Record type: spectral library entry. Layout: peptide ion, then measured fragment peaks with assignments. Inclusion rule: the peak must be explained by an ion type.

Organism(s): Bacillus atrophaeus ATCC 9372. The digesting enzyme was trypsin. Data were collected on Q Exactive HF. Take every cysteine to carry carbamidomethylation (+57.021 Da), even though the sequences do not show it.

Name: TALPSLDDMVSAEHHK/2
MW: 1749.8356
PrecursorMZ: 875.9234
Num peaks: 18
145.097 124 a2
173.092 418 b2
284.172 157 y2
421.235 131 y3
528.228 93 PSLDD internal
684.815 101 y12²⁺
708.339 332 y6
724.333 140 y13-H2O²⁺
733.340 999 y13²⁺
789.875 159 y14²⁺
790.385 206 y7-NH3
807.408 173 y7
938.445 232 y8
1168.489 303 y10
1281.570 92 y11
1368.609 140 y12
1447.669 80 y13-H2O
1465.668 550 y13
Confidence in the match: 0.99